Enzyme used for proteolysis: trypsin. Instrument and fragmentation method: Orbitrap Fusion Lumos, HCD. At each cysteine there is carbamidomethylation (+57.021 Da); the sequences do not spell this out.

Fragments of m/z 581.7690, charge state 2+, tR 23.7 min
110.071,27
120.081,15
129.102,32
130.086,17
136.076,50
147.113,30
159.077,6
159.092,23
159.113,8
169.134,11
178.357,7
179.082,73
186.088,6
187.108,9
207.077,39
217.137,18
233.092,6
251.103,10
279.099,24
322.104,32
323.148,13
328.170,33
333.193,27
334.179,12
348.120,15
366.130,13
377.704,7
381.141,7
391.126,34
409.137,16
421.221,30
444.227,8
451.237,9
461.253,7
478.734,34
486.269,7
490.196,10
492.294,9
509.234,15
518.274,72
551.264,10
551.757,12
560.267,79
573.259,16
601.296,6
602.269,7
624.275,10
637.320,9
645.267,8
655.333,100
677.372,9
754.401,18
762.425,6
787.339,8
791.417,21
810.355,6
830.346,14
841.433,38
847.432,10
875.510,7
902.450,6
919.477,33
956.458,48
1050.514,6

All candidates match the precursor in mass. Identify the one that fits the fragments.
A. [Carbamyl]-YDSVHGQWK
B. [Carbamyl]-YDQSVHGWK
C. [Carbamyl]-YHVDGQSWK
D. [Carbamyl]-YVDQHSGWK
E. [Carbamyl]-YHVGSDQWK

Select A ([Carbamyl]-YDSVHGQWK).

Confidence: probable
Labelled peaks: 147.113 is y1+, 333.193 is y2+, 461.253 is y3+, 518.274 is y4+, 655.333 is y5+, 328.170 is y5++, 754.401 is y6+, 377.704 is y6++, 841.433 is y7+, 421.221 is y7++, 956.458 is y8+, 478.734 is y8++, 207.077 is b1+, 322.104 is b2+, 409.137 is b3+, 645.267 is b5+, 830.346 is b7+, 129.102 is y1-H2O+, 130.086 is y1-NH3+, 444.227 is y3-NH3+, 391.126 is b3-H2O+, 490.196 is b4-H2O+, 179.082 is a1+, 381.141 is a3+, 573.259 is p-NH3++, 159.113 is internal-SV-CO, 186.088 is internal-GQ, 187.108 is internal-SV, 323.148 is internal-HGQ, 110.071 is H immonium, 136.076 is Y immonium, 159.092 is W immonium